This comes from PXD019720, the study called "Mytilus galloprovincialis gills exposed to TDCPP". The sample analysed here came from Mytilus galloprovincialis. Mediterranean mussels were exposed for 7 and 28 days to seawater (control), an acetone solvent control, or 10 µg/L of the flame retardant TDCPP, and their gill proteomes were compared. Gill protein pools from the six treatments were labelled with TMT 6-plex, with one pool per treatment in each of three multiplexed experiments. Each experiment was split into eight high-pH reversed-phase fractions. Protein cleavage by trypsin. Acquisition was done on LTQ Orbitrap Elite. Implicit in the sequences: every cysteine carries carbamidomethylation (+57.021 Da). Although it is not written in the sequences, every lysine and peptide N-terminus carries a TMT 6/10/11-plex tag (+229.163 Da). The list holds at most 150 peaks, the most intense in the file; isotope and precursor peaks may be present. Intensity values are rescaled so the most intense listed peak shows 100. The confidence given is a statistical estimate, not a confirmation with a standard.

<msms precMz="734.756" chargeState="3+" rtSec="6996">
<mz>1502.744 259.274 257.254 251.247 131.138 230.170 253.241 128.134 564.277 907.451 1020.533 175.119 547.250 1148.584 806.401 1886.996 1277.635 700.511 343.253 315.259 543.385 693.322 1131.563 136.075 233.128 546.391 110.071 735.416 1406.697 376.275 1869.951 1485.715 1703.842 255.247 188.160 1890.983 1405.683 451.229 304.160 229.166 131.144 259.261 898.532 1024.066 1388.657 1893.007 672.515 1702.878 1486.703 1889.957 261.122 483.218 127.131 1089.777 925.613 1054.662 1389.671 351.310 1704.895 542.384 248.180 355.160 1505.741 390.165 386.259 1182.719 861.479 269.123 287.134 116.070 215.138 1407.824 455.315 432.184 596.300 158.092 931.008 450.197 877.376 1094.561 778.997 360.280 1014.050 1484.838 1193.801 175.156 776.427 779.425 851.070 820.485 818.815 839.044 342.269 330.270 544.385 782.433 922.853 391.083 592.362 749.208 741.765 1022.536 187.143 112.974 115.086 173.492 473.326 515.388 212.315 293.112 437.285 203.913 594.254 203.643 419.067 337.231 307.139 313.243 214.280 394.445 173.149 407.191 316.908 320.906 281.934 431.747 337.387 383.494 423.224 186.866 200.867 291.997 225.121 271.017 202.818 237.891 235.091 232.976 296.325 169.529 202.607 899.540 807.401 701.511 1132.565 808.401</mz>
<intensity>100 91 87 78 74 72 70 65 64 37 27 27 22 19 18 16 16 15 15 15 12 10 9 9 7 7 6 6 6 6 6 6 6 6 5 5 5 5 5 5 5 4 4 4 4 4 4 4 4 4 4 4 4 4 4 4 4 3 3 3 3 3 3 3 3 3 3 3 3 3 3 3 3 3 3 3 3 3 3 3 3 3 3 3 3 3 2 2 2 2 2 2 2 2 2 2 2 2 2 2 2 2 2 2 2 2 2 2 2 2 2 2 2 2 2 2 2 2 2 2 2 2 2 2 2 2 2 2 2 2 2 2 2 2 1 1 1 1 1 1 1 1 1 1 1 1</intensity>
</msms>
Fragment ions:
- 175.119: y1 +R
- 304.160: y2 +E
- 564.277: y4 +PY
- 693.322: y5 +E
- 806.401: y6 +L
- 907.451: y7 +T
- 1020.533: y8 +L
- 1148.584: y9 +Q
- 1277.635: y10 +E
- 1405.683: y11 +Q
- 1502.744: y12 +P
- 343.253: b1 +I
- 700.511: b2 +K
- 925.613: b4 +PQ
- 1054.662: b5 +E
- 1182.719: b6 +Q
- 158.092: y1-NH3
- 287.134: y2-NH3
- 450.197: y3-NH3
- 547.250: y4-NH3
- 1131.563: y9-NH3
- 1388.657: y11-NH3
- 1485.715: y12-NH3
- 315.259: a1
- 672.515: a2
- 187.143: int(LT-CO)
- 215.138: int(LT)
- 233.128: int(PY-CO)
- 261.122: int(PY)
- 293.112: int(YE)
- 355.160: int(PQE)
- 390.165: int(EPY)
- 455.315: int(KP)
- 483.218: int(PQEQ)
- 596.300: int(PQEQL)
- 136.075: immonium Y
- 230.170: tag ion
- 127.131: reporter
- 128.134: reporter
- 131.138: reporter
- 131.144: reporter
- 701.511: b2 isotope
- 807.401: y6 isotope
- 808.401: y6 2nd isotope
- 1132.565: y9-NH3 isotope
- 1389.671: y11-NH3 isotope
- 1406.697: y11 isotope
First choice: IKPQEQLTLEPYER
How sure: secure, 99%
Chemical formula: C94[13C]8H166N22[15N]2O29
Share of listed intensity explained: 54%
Bond coverage: 12 of 13
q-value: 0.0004
Protein: rRNA 2'-O-methyltransferase fibrillarin (MGAL_10B073723, A0A8B6ENU1)
Protein positions: 286-299
Residues the ladder does not order: P11-Y12